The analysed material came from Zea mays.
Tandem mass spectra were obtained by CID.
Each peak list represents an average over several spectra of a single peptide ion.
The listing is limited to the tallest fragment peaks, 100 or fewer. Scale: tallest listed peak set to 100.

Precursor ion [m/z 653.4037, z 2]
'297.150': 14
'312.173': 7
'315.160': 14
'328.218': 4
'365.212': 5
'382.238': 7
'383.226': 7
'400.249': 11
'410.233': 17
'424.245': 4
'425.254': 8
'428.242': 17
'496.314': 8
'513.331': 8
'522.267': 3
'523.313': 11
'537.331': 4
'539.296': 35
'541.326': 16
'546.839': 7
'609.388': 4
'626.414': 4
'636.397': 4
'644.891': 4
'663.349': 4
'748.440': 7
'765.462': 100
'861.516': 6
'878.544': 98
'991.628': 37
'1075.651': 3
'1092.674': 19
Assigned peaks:
- y2, 312.173
- y3, 425.254
- y4, 539.296
- y6, 765.462
- y7, 878.544
- y8, 991.628
- y8++, 496.314
- y9, 1092.674
- y9++, 546.839
- b4, 315.160
- b5, 428.242
- b6, 541.326
- y4-NH3, 522.267
- y6-NH3, 748.440
- y7-NH3, 861.516
- y9-NH3, 1075.651
- b4-H2O, 297.150
- b5-H2O, 410.233
- b6-H2O, 523.313
- b7-H2O, 636.397
- a5, 400.249
- a6, 513.331
- int TLL, 328.218
Best candidate: GGVTLLLLNLHR, probability 99%
Mods: none
Backbone bonds with an ion: 7 of 11
Order not fixed by the main ion series: G1-V3, H11-R12